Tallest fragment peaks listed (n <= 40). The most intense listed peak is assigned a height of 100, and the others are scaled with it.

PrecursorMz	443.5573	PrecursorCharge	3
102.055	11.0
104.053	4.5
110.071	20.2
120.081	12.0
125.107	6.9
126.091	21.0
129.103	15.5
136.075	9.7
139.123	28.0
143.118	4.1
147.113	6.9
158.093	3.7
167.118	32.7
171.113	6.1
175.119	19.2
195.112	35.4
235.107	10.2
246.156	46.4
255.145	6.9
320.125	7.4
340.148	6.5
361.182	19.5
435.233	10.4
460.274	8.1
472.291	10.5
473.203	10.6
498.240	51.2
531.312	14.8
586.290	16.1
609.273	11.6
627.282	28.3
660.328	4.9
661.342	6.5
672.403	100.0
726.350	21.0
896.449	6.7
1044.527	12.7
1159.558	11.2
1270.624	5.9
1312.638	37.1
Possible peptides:
1. [Acetyl]-KDFGLVEHDAR, 85%
Calculated mass: 1327.6521 Da | Precursor error: -1.5 ppm | Intensity explained: 42% | Cleavages seen: 8 of 10 | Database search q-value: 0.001 | Protein: MIP05510p (CG12973, Q9VP43) | Residues: 118-128 | Taxon: Drosophila melanogaster | Observed mass: 1327.650 Da
Annotated peaks: 498.240 -> y_4+, 246.156 -> y_2+, 627.282 -> y_5+, 726.350 -> y_6+, 110.071 -> H immonium, 361.182 -> y_3+, 175.119 -> y_1+, 586.290 -> b_5-NH3+, 120.081 -> F immonium, 609.273 -> y_5-H2O+, 102.055 -> E immonium, 473.203 -> b_4-NH3+, 320.125 -> int(DFG), 896.449 -> y_8+, 171.113 -> b_1+, 143.118 -> a_1+, 158.093 -> y_1-NH3+

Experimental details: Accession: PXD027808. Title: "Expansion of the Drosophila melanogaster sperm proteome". Sample origin: Drosophila melanogaster. Proteomic analysis of sperm isolated from seminal vesicles of Drosophila melanogaster males to expand the sperm proteome. Sperm came from 7-day-old virgin and mated males, about 300 males pooled per replicate, with two biological replicates per condition planned. Experimental condition: strain: w1118; material: sperm from seminal vesicles; time: 7 days old; medium: cornmeal medium. Digestion of the proteins employed trypsin. MS instrument: Q Exactive.